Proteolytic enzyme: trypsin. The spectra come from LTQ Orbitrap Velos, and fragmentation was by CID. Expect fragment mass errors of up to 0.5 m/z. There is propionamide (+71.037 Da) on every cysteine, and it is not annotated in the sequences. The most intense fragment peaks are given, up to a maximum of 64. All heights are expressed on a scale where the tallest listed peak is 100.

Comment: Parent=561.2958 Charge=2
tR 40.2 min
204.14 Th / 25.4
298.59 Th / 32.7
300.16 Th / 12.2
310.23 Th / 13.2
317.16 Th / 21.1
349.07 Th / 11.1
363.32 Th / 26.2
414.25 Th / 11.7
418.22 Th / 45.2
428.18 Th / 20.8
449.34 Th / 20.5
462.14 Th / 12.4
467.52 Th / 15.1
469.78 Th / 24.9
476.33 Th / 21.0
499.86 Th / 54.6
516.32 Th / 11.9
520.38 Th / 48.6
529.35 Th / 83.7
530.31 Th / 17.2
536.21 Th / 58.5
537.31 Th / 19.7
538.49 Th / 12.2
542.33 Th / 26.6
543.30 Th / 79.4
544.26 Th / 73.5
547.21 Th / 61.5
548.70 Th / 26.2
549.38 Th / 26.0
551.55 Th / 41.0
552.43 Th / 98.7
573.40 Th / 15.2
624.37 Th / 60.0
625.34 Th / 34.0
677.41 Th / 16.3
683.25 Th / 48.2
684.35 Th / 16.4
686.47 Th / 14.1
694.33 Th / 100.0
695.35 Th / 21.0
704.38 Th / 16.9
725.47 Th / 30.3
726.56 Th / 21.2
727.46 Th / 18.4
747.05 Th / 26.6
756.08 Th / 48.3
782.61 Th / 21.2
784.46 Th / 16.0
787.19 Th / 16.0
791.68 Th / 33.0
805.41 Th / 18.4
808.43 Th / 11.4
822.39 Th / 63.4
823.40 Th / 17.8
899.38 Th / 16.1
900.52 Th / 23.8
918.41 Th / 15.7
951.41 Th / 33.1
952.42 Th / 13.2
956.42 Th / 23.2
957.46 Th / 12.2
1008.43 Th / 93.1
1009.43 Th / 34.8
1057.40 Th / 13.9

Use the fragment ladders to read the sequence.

Neutral mass 1120.577 Da (precursor m/z 561.2958, 2+).

y series (read from the C-terminus; start 19.018, water plus a proton):
y2 204.14: +185.12 = a gap consistent with A + N, or G + K/Q
y3 317.16: +113.02 = L/I
y4 418.22: +101.06 = T
y5 547.21: +128.99 = E
y6 694.33: +147.12 = F
y7 822.39: +128.06 = K/Q
y8 951.41: +129.02 = E
y9 1008.43: +57.02 = G
MH+ - last y ion: 113.15 = L/I

b series | from N-terminus | start H+ (1.007):
b 428.18: +427.17 = unidentified residues
b 704.38: +276.20 = a gap consistent with E + F, or E + M(+15.99), or L/I + Y
b 918.41: +214.03 = a gap consistent with D + V, or L/I + T
From the last b ion to the whole peptide (MH+, less water): 185.16 = a gap consistent with A + N, or G + K/Q

These steps get as far as LGE(K/Q)FETL[gap 185.12], leaving the gaps open. L stands for leucine or isoleucine, which have the same mass.

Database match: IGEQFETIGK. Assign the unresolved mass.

- GK: calculated 185.116, observed 185.12
Peptide mass: 1120.576 Da (calculated).

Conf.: 99%
Peak annotations: y2 at 204.14 | b3 or y3-NH3 at 300.16 | y3 at 317.16 | y4 at 418.22 | b4 at 428.18 | y8²⁺ at 476.33 | y5 at 547.21 | prec-H2O²⁺ at 552.43 | y6 at 694.33 | y6 13C at 695.35 | b6 at 704.38 | b7 or y7-NH3 at 805.41 | y7 at 822.39 | y7 13C at 823.40 | b8 at 918.41 | y8 at 951.41 | y8 13C at 952.42 | y9 at 1008.43 | y9 13C at 1009.43